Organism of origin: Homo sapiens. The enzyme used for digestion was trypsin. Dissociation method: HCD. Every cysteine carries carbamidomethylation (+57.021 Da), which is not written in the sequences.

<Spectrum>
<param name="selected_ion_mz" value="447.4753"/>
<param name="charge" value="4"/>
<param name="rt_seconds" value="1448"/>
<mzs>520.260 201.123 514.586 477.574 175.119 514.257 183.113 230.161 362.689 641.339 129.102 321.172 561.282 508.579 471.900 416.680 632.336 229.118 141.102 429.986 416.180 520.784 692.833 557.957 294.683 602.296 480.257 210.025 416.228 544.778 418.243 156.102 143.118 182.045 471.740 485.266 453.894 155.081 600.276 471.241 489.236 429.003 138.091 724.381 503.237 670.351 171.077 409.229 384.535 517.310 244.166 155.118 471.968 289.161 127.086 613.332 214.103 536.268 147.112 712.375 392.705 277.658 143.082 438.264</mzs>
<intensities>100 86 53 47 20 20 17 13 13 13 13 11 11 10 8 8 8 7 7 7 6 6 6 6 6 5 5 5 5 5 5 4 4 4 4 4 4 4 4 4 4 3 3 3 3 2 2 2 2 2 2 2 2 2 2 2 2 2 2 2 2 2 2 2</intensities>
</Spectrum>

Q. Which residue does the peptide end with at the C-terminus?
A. Arginine (R)

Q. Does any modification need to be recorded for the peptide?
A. None to report.

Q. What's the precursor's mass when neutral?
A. 1785.872 Da [(m/z − 1.00728) × 4].

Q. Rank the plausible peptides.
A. DLQARDEQNEEKRR (very strong)

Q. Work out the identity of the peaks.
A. y1 175.119 | a2 201.123 | b2 229.118 | y3^2+ 230.161 | y4^2+ 294.683 | y6^2+ 416.228 | y10^3+ 453.894 | y7-H2O^2+ 471.241 | y7-NH3^2+ 471.740 | y11^3+ 477.574 | y7^2+ 480.257 | y12^3+ 520.260 | y8-NH3^2+ 536.268 | y8^2+ 544.778 | y13^3+ 557.957 | b10^2+ 600.276 | y9^2+ 602.296

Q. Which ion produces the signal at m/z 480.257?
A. The peak at m/z 480.257 is the ion y7^2+, which here means the last 7 residues (QNEEKRR), charge 2+.